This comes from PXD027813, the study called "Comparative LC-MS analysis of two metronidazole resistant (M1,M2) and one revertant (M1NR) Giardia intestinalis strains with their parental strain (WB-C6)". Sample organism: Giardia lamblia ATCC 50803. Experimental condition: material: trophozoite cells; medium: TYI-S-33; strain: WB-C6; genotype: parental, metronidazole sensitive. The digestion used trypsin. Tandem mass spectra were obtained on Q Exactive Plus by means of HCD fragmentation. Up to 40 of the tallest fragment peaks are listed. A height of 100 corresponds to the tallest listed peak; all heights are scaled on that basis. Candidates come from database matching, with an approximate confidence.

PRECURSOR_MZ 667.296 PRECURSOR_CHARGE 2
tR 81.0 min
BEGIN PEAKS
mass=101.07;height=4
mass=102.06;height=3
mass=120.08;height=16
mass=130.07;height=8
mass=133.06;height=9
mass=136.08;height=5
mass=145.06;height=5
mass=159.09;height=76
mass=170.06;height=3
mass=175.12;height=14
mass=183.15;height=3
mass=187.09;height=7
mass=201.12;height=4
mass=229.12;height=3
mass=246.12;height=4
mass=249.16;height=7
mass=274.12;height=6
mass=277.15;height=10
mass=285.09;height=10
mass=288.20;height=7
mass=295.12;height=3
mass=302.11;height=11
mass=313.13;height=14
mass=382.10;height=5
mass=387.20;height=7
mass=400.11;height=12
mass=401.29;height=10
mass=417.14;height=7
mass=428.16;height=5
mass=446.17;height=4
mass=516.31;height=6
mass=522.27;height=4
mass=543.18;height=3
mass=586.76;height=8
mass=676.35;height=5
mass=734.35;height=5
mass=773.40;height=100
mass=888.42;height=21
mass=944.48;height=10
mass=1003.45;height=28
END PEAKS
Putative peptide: GSWDDPC[Carbamidomethyl]DLLR
Assignment confidence: 0.99
Mods: carbamidomethylation on C7
Molecular formula: C56H84N16O20S
Explained intensity: 73%
Cleavages seen: 9 of 10
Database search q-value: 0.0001
Protein: Ribosomal protein L23A (GL50803_007870, A8BMP6)
Protein positions: 53-63
Order not fixed by the main ion series: G1-S2
Interpreted peaks: b2 at 145.06, imm. W at 159.09, y1 at 175.12, internal DL-28 at 201.12, internal DL at 229.12, internal SW-28 at 246.12, internal SW at 274.12, y2 at 288.20, internal WD at 302.11, b3-18 at 313.13, y6(2+) at 387.20, y3 at 401.29, internal WDD at 417.14, b4-18 at 428.16, b4 at 446.17, y4 at 516.31, b5-18 at 543.18, y9-17(2+) at 586.76, y5 at 676.35, y6 at 773.40, y7 at 888.42, y8 at 1003.45